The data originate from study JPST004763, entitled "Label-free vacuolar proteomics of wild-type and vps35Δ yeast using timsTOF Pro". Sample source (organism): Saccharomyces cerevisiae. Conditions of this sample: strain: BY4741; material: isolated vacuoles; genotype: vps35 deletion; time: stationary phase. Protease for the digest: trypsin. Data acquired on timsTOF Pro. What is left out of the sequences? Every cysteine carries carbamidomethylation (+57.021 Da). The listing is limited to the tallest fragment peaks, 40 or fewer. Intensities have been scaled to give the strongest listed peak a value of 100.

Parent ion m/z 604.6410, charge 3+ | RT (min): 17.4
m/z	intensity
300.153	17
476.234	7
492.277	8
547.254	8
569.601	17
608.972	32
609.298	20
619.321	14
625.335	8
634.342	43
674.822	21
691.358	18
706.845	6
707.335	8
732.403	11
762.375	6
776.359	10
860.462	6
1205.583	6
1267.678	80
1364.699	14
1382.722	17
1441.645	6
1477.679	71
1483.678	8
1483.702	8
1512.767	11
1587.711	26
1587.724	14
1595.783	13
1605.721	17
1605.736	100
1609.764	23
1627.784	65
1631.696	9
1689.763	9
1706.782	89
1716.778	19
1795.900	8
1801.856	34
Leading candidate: ALDMNPNLNSHIMTLK (prob. 90%)
Monoisotopic mass: 1810.9070 Da; Precursor error: -3.2 ppm; Bond coverage: 5 of 15; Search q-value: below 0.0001; Source protein: Protein ECM30 (ECM30, Q06673); Location: 756-771; Neutral mass: 1810.901 Da; Order not fixed by the main ion series: A1-L2, P6-I12, M13-K16
Assignments: b3 = 300.153; y4 = 492.277; y11-H2O++ = 625.335; y11++ = 634.342; y12++ = 691.358; y11 = 1267.678; y12-NH3 = 1364.699; y13 = 1512.767; y14-H2O = 1609.764; y14 = 1627.784